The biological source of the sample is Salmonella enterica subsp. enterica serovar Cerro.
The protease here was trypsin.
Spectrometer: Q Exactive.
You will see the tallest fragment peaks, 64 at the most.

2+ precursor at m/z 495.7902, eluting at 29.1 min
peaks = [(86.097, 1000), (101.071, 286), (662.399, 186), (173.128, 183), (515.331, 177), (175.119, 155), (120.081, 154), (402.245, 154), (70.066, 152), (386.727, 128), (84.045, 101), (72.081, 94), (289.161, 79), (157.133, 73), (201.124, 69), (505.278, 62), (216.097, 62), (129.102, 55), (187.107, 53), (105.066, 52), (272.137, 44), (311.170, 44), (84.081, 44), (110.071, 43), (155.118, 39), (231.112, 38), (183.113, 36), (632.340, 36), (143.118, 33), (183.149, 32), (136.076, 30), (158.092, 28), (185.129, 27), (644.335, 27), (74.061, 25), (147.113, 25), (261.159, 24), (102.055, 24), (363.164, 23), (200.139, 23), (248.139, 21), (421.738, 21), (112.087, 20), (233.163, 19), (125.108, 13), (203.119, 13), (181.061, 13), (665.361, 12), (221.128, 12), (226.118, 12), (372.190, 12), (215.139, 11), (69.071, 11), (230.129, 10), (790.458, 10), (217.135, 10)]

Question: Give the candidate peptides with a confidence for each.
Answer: LSQFLLNR, very high

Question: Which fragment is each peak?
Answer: y1 (175.119), y2 (289.161), y3 (402.245), y4 (515.331), y5 (662.399), y6 (790.458), b2 (201.124), y1-NH3 (158.092), y2-NH3 (272.137), b2-H2O (183.113), b3-H2O (311.170), a2 (173.128), SQ internal (216.097), FL-CO internal (233.163), FL internal (261.159), SQF internal (363.164), imm. Q-NH3 (84.045), imm. L/I (86.097), imm. Q (101.071), imm. R-NH3 (112.087), imm. F (120.081)

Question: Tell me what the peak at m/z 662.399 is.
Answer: m/z 662.399: y5, the last 5 residues (FLLNR), charge 1+.